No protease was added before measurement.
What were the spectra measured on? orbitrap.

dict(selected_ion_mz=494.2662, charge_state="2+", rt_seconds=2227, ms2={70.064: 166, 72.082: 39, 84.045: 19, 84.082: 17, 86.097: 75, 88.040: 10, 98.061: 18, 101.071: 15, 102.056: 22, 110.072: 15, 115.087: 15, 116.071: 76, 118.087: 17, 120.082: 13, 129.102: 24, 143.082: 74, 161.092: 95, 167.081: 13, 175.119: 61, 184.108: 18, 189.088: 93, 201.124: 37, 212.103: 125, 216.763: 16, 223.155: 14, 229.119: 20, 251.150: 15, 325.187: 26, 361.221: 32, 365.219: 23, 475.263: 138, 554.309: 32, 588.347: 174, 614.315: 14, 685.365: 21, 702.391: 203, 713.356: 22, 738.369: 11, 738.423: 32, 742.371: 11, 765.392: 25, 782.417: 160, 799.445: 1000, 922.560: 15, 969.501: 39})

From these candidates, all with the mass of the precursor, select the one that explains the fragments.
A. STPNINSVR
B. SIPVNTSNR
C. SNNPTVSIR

A. Matches among the b and y ions: 7 for A, 2 for B and 1 for C.

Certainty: 99%
Explained peaks: y1 175.119; y3 361.221; y4 475.263; y5 588.347; y6 702.391; y7 799.445; b2 189.088; y6-NH3 685.365; y7-NH3 782.417; a2 161.092; int. PN-CO 184.108; int. PN 212.103; int. PNI 325.187; imm P 70.064; imm V 72.082; imm L/I 86.097